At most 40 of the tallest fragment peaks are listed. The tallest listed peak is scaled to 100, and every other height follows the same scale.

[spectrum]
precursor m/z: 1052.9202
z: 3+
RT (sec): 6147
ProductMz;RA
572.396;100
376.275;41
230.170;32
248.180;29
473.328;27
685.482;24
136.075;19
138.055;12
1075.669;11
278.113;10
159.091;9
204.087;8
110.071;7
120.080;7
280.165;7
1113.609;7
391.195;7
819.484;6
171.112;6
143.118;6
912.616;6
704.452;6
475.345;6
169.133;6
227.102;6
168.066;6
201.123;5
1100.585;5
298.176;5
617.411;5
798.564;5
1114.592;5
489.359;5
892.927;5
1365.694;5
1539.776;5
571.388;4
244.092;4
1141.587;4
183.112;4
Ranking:
1. AVDQSVLLMRPEAELSAATVYNLLPVK[TMT6plex] (strong, 90%)
Monoisotopic mass: 3155.7467 Da
Mass error: -2.5 ppm
From protein: Alpha-2-macroglobulin (A2M, Q7SIH1)
Taxon: Bos taurus
Measured neutral mass: 3155.739 Da
Peak labels: 572.396 [y3+], 376.275 [y1+], 230.170 [whole tag], 685.482 [y4+], 136.075 [immonium Y], 1075.669 [y7+], 278.113 [YN internal], 1113.609 [b10+], 391.195 [YNL internal], 171.112 [b2+], 143.118 [a2+], 912.616 [y6+], 475.345 [y2+], 227.102 [PE internal], 201.123 [LS internal], 798.564 [y5+], 1539.776 [b14+], 244.092 [DQ internal], 183.112 [LS-H2O internal]

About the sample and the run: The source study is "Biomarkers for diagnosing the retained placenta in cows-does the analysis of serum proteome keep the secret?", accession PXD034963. Species of origin: Bos taurus. Serum proteins (35 µg) reduced with DTT, alkylated with iodoacetamide, acetone-precipitated, trypsin-digested, TMT sixplex labelled with pooled internal standard; nanoLC on C18 50 cm column, 120 min gradient, Q Exactive DDA. Experimental condition: material: serum; time: 12-24 h after calving; mixed groups: retained placenta and physiologic puerperium samples plus pooled internal standard. Peptides were produced with trypsin as the protease. The spectra were recorded on Q Exactive.